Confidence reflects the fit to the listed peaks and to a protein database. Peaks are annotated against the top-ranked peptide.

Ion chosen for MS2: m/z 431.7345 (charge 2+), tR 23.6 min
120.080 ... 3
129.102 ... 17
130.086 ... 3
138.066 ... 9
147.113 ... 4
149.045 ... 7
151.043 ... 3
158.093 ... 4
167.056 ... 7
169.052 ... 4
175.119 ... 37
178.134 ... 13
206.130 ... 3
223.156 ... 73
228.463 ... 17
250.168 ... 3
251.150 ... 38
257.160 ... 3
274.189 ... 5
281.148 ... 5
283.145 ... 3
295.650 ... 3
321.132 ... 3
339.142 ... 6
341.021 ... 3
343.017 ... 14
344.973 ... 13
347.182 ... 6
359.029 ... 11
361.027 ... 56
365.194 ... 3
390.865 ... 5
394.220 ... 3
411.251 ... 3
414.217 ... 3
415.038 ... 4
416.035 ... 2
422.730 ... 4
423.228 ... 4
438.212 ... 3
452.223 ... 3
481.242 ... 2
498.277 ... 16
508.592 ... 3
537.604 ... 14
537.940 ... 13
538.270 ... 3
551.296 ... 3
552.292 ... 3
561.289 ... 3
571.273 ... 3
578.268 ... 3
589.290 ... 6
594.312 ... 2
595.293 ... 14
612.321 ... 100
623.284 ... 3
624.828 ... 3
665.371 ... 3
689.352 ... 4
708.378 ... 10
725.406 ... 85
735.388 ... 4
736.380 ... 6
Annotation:
175.12 → y1
274.19 → y2
411.25 → y3
498.28 → y4
612.32 → y5
725.41 → y6
251.15 → b2
365.19 → b3
452.22 → b4
589.29 → b5
158.09 → y1-NH3
257.16 → y2-NH3
394.22 → y3-NH3
594.31 → y5-H2O
595.29 → y5-NH3
708.38 → y6-NH3
347.18 → b3-H2O
571.27 → b5-H2O
223.16 → a2
561.29 → a5
422.73 → parent-H2O^2
423.23 → parent-NH3^2
321.13 → internal-NSH-H2O
339.14 → internal-NSH
438.21 → internal-NSHV
Proposed peptide: HLNSHVR
Match confidence: 99%
Calculated mass: 861.4569 Da; Precursor mass error: -2.9 ppm; Cleavages seen: 6 of 6; From protein: Myc-associated zinc finger protein (MAZ, P56270); Residues: 351-357; Taxon: Homo sapiens; Observed mass: 861.454 Da; Termini: one end was not made by the enzyme; Order taken from the database: none

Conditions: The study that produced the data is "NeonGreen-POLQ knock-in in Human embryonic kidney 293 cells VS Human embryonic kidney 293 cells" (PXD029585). The sample was prepared from Homo sapiens. Nuclear extracts (5 mg) immunoprecipitated with mNeonGreen-Trap magnetic agarose beads, on-bead trypsin/LysC digestion, C18 StageTip desalting; label-free nanoLC-MS/MS on Orbitrap Exploris 480. The sample: strain: HEK-293T; material: nuclear extract; extract: mNeonGreen-Trap immunoprecipitation. Protein digestion was performed with trypsin. Recorded with HCD fragmentation (instrument: Orbitrap Exploris 480).